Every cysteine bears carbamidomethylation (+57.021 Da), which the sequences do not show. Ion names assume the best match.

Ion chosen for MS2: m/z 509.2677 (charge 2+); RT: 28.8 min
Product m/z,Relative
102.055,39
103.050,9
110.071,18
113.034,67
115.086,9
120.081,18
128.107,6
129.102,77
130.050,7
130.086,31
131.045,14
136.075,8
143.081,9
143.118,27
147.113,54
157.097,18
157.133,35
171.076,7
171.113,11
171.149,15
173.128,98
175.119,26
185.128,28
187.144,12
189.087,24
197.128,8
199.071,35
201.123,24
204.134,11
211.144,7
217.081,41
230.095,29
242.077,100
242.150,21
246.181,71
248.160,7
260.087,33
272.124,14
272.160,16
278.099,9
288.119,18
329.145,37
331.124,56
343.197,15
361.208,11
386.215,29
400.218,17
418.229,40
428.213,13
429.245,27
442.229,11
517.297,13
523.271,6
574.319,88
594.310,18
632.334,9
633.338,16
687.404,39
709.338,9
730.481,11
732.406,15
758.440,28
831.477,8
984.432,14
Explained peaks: immonium E 102.055 | a1 103.050 | y1-H2O 129.102 | y1-NH3 130.086 | b1 131.045 | y1 147.113 | b2-H2O 242.077 | internal ALG 242.150 | y2 246.181 | b2 260.087 | internal VGD 272.124 | internal GVGD 329.145 | b3 331.124 | y3-H2O 343.197 | y3 361.208 | y4-H2O 400.218 | y4 418.229 | y5 517.297 | y6 574.319 | y7 687.404 | y8 758.440
Shortlist:
1. (carb)-SEALGVGDVK: 0.99
Formula: C42H72N12O17
Monoisotopic mass: 1016.5138 Da
Precursor error: +6.9 ppm
Cleavages seen: 9 of 9
Taxon: Homo sapiens
Observed mass: 1016.521 Da
Residues whose order the peaks leave open: none

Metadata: Species of origin: Homo sapiens. The sample: clinical group: histologically normal; time: adult; material: CD4+ T cells; extract: basic reversed-phase peptide fractionation; method: basic reversed-phase fractionation, LTQ Orbitrap Velos; fraction: 12. Enzyme used for proteolysis: trypsin. The fragments were produced by HCD.